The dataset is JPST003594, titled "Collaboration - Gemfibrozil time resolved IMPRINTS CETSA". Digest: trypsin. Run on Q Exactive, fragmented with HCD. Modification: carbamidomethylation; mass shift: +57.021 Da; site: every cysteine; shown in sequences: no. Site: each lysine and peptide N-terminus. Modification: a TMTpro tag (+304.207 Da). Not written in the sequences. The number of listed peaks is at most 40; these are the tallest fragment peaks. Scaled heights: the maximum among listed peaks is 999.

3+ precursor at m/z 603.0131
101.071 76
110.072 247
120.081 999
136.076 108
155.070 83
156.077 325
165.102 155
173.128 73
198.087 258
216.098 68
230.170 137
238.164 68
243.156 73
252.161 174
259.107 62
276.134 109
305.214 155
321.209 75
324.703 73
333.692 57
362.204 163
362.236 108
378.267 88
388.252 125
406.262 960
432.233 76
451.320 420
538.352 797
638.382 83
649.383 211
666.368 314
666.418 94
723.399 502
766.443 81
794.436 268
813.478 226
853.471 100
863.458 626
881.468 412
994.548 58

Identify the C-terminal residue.
Lysine (K).

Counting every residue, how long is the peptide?
Length: 11 residues.

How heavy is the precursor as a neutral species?
The neutral mass is 1806.017 Da, from (m/z − 1.00728) × 3.

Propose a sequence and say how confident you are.
TPYGASIFQSK
ID confidence: secure, 99%
Other candidates: none

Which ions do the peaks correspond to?
101.071 → Imm-Q
120.081 → Imm-F
136.076 → Imm-Y
198.087 → internal QS-H2O
216.098 → internal QS
276.134 → internal FQ
305.214 → tag ion
324.703 → y3-H2O²⁺
378.267 → a1
406.262 → b1
451.320 → y1
538.352 → y2
638.382 → a3
649.383 → y3-NH3
723.399 → b4
766.443 → a5
794.436 → b5
813.478 → y4
853.471 → a6
863.458 → b6-H2O
881.468 → b6
994.548 → b7